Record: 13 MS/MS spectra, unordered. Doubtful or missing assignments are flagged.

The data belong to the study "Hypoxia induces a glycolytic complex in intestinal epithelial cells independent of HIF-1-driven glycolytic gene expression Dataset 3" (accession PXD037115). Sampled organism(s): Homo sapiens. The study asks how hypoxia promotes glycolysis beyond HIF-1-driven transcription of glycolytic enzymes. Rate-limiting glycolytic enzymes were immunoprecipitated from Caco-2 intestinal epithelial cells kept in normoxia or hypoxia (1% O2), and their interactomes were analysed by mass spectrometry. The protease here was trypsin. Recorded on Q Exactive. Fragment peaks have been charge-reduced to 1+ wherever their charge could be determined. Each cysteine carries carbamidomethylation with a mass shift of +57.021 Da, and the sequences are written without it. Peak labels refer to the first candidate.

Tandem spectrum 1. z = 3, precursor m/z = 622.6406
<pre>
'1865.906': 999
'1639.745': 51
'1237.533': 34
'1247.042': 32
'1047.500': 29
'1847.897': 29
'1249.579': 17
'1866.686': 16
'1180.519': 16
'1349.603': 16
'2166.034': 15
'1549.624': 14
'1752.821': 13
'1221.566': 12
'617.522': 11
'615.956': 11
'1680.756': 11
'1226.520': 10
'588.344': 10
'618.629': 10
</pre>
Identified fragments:
prec	1865.906
y14	1639.745
b9	1047.500
b12	1349.603
y15	1752.821
y5	588.344
Peptide: LITIEINPDCAAITQR with a calcium ion in place of two protons (+37.947 Da); the site is not settled, probability 0.40

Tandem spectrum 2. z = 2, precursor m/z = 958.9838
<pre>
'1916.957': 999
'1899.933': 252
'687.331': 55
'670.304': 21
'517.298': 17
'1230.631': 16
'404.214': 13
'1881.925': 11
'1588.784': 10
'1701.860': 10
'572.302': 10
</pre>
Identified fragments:
prec	1916.957
b6	687.331
b6-NH3	670.304
y5	517.298
y12	1230.631
y4	404.214
y15	1588.784
y16	1701.860
b5	572.302
Peptide: QSLKDDPSQSTNVLGEAK, probability 0.90
Cleavages seen: 6 of 17

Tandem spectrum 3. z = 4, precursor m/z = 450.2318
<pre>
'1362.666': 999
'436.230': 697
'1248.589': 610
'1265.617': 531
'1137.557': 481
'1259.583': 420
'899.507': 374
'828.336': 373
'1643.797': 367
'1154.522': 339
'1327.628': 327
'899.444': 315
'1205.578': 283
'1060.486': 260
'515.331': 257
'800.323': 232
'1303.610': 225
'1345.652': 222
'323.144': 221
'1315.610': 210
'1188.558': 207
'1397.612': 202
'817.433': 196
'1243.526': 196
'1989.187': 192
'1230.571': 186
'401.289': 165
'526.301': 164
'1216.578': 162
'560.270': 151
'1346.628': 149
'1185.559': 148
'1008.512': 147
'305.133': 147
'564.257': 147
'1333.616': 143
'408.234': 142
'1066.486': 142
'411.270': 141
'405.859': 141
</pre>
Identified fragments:
y11	1362.666
b4	436.230
y10-NH3	1248.589
y10	1265.617
y9	1137.557
b7	828.336
y14-NH3	1643.797
b10	1154.522
prec^2	899.444
y4	515.331
y11-NH3	1345.652
b3	323.144
b12	1397.612
y3	401.289
y9-H2O^2	560.270
b3-H2O	305.133
a4	408.234
Peptide: HQGLPQEVLNENLLR + a potassium ion in place of a proton (+37.956 Da) (site open), probability 0.90

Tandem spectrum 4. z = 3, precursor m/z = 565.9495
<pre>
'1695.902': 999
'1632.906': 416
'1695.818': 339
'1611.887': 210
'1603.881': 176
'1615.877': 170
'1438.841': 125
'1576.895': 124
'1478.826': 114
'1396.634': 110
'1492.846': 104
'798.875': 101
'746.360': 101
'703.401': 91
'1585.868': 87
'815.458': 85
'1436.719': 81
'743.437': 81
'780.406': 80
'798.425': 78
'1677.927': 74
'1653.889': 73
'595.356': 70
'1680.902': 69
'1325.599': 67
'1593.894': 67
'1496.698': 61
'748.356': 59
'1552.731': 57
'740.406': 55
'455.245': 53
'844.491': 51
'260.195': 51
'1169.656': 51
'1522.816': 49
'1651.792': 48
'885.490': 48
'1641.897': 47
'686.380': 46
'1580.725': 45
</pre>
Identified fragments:
prec	1695.818
y13	1396.634
y15^2	798.875
y6	746.360
y12	1325.599
y14^2	748.356
Peptide: VTVAGLAGKDPVQCSR, carrying a potassium ion in place of a proton (+37.956 Da) at an undetermined site, probability 0.40

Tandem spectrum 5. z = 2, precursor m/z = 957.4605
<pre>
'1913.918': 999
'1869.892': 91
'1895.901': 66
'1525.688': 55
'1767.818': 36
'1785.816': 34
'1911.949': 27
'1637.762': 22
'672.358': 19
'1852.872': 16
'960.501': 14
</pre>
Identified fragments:
prec	1913.918
b14	1525.688
b16	1767.818
y15	1637.762
y6	672.358
Peptide: LYIGNLNESVTPADLEK with a calcium ion in place of two protons (+37.947 Da) (unlocalised), probability 0.40

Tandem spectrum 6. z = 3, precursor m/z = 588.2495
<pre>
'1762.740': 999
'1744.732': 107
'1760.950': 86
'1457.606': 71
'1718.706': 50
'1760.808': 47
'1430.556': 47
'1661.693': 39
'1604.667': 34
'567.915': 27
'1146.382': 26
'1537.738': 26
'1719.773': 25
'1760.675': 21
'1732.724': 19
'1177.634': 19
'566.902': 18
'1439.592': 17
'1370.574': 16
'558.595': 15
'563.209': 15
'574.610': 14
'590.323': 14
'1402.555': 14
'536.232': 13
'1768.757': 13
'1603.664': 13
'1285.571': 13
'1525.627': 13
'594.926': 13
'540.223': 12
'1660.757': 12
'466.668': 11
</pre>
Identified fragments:
prec	1762.740
y12	1457.606
b13	1430.556
y14	1661.693
y13	1604.667
y12-H2O	1439.592
y11	1370.574
a13	1402.555
Peptide: TGFSTSPESPYTHWK, carrying a calcium ion in place of two protons (+37.947 Da) at an undetermined site, probability 0.40

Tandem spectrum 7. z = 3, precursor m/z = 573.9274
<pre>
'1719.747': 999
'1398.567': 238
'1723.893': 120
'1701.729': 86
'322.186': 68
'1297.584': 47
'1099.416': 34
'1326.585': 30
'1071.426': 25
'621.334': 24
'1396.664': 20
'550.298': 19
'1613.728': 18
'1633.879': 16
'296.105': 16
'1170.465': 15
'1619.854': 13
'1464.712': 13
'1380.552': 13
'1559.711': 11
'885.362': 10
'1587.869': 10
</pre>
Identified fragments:
prec	1719.747
b12	1398.567
y2	322.186
y11	1297.584
b9	1099.416
a9	1071.426
y5	621.334
y12	1396.664
y4	550.298
a2	296.105
b10	1170.465
b12-H2O	1380.552
y13	1559.711
Peptide: CYVPQNLGEALDFR and a potassium ion in place of a proton (+37.956 Da), position not fixed by the fragments, probability 0.40

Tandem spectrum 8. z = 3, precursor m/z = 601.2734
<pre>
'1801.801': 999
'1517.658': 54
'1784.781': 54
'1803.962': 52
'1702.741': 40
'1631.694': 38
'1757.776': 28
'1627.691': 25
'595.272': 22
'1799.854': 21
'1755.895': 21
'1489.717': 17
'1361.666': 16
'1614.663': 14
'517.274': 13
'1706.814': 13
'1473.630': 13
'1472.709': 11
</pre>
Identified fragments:
prec	1801.801
y13	1517.658
y15	1702.741
y14	1631.694
b15	1627.691
prec-H2O^3	595.272
y14-NH3	1614.663
y4	517.274
Peptide: VANPSGNLTETYVQDR + a potassium ion in place of a proton (+37.956 Da) (site open), probability 0.40

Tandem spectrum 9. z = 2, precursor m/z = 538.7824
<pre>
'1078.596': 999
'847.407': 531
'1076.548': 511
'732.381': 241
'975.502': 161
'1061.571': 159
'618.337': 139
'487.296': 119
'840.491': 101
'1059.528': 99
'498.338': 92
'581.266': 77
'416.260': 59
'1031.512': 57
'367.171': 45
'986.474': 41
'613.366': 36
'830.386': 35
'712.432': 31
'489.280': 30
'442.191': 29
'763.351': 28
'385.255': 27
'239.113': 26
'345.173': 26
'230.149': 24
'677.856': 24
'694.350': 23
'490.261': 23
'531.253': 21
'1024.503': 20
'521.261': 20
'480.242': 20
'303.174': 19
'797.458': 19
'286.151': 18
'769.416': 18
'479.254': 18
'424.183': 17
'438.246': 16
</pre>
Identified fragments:
y7	847.407
prec	1076.548
y6	732.381
y8	975.502
y5	618.337
y4	487.296
y3	416.260
y7-NH3	830.386
b4-NH3	442.191
b3	345.173
b2	230.149
y2	303.174
y2-NH3	286.151
y8-H2O^2	479.254
Peptide: TKDNMALQR, probability 0.99
Cleavages seen: 7 of 8

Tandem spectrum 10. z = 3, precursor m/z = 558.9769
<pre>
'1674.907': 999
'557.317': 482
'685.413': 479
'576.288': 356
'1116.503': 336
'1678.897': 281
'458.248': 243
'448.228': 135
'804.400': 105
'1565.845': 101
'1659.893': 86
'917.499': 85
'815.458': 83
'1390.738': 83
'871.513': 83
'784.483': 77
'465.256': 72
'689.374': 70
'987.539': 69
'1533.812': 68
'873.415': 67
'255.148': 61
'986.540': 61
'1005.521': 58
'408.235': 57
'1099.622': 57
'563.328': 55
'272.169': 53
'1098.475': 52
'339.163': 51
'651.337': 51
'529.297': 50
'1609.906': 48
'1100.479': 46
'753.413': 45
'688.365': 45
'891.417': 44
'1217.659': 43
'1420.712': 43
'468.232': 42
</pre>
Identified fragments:
prec	1674.907
y4	557.317
y5	685.413
b5	576.288
y3	458.248
b4	448.228
b7	804.400
y7	871.513
y6	784.483
b6	689.374
y8+i	987.539
b8-H2O	873.415
y2-NH3	255.148
y8	986.540
y9	1099.622
y2	272.169
b11	1217.659
Peptide: HT[Dehydrated]LNQIDSVKVWPR, probability 0.85
Cleavages seen: 9 of 13

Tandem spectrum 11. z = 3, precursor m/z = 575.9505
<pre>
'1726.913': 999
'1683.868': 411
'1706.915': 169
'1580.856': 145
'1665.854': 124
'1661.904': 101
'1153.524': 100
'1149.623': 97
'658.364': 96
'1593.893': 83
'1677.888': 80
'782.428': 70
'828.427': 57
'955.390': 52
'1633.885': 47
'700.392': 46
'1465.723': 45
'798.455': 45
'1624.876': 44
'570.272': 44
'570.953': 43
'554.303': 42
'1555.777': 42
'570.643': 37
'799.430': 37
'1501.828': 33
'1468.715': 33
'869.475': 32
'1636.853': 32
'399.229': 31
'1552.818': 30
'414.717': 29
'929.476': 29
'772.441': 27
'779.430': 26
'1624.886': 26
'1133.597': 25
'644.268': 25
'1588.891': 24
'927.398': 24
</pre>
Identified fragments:
y5	658.364
b8	955.390
prec-NH3^3	570.272
y3-NH3	399.229
b5-H2O	644.268
a8	927.398
Peptide: QQEFES[Dehydrated]SHLQNLQR, probability 0.15; QQEFESS[Dehydrated]HLQNLQR, probability 0.15
Positional isomers that this scan does not fully resolve.

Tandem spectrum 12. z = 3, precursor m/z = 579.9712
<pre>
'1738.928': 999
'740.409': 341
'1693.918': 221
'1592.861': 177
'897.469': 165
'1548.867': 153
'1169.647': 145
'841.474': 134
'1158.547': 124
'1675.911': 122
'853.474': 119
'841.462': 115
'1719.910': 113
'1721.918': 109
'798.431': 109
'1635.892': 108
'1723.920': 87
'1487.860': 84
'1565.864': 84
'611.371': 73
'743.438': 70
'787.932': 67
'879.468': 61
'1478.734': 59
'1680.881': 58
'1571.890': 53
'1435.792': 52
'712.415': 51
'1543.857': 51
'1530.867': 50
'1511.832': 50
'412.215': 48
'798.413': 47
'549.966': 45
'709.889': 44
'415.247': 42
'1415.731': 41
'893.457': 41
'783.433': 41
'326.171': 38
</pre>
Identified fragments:
y7	897.469
y13	1565.864
y7-H2O	879.468
b13	1478.734
y14	1680.881
b8-H2O^2	412.215
y13^2	783.433
Peptide: GDDLQAIKKELTQIK and a calcium ion in place of two protons (+37.947 Da), position not fixed by the fragments, probability 0.40

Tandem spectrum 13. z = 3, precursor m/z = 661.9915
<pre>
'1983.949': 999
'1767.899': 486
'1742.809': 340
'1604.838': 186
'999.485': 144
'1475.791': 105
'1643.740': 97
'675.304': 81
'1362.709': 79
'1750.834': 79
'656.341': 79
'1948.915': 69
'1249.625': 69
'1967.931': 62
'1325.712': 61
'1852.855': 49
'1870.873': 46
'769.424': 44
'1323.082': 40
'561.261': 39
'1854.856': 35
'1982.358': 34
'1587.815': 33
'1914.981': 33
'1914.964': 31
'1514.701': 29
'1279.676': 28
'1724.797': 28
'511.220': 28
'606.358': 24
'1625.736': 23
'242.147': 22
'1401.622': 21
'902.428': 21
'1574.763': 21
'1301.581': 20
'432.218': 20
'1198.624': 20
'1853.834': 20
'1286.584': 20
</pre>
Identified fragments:
prec	1983.949
y16	1742.809
y15	1643.740
b16	1750.834
y17-H2O	1852.855
y17	1870.873
y14	1514.701
y16-H2O	1724.797
y15-H2O	1625.736
b2	242.147
y13	1401.622
y17-NH3	1853.834
y12	1286.584
Peptide: LQVELDNVTGLLSQSDSK + a calcium ion in place of two protons (+37.947 Da) (site open), probability 0.40